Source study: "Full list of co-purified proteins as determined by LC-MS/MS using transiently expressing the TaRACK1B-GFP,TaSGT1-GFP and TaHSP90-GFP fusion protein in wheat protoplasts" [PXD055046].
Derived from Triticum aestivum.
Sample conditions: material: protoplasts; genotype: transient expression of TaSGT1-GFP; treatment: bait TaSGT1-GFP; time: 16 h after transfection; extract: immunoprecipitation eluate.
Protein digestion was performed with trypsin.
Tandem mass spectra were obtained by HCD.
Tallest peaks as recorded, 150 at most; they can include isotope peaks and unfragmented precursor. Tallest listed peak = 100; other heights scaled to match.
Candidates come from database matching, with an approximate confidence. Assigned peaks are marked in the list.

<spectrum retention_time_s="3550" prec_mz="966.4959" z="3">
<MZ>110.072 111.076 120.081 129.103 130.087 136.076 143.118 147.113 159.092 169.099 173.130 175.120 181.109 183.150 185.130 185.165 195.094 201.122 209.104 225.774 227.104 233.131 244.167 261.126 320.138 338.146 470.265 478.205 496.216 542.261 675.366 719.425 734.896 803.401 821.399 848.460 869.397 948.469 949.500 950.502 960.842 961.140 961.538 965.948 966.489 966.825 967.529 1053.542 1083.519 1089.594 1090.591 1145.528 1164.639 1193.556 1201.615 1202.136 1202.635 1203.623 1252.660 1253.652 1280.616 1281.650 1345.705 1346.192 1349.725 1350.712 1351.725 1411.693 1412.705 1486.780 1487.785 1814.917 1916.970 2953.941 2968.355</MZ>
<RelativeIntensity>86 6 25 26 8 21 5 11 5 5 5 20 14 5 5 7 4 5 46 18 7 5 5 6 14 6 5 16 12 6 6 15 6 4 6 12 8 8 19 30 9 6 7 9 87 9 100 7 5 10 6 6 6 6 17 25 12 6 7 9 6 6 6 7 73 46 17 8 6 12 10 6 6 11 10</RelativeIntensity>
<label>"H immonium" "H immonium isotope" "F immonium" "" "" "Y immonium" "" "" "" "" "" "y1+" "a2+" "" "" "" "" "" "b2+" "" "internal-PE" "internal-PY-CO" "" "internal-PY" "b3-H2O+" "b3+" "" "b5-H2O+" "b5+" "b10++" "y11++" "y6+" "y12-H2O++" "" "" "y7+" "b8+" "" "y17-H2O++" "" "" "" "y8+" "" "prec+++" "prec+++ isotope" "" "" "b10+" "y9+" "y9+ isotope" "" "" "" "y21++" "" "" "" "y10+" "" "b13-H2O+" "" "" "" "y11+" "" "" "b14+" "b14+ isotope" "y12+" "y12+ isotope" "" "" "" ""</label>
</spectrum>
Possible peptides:
1. HAEGTPEFLTGGTLHPYQLEGLNFLR: 0.90
Modified residues: none
Formula: C132H197N35O39
Precursor mass error: +5.2 ppm
Share of listed intensity explained: 56%
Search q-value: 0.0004
Species: Triticum aestivum
Measured neutral mass: 2896.466 Da
Order not shown by the fragments: H1-A2, G4-T5, P6-F8, L9-T10, G11-L14, G21-L25